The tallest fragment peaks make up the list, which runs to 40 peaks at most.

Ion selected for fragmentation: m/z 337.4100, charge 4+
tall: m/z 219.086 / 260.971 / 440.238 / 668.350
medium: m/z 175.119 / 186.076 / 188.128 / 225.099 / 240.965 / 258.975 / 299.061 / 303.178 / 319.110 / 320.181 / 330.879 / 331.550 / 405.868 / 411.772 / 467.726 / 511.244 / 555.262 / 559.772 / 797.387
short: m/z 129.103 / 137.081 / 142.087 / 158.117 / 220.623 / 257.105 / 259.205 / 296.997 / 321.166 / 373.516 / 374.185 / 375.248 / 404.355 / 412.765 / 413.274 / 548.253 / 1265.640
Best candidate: MPPSHELDHQR, high
Modified residues: none | Chemical formula: C56H87N19O18S | Calculated monoisotopic mass: 1345.6197 Da | Precursor error: -6.5 ppm | Explained intensity: 45% | Backbone bonds with an ion: 10 of 10 | From protein: Rho GTPase-activating protein 8 (ARHGAP8, P85298) | Species: Homo sapiens | Precursor neutral mass: 1345.611 Da | Order not fixed by the main ion series: none
Fragment assignments: 175.119 is y1, 220.623 is y3^2+, 225.099 is SH internal, 303.178 is y2, 373.516 is y9^3+, 405.868 is y10^3+, 440.238 is y3, 467.726 is y7^2+, 511.244 is y8^2+, 555.262 is y4, 559.772 is y9^2+, 668.350 is y5, 797.387 is y6

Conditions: Biological source: Homo sapiens. Sample conditions: run type: fraction series; strain: HEK293; material: cells; dose: 250 µg peptide; fraction: 05. Proteins were proteolysed with trypsin. Peptide fragmentation: HCD.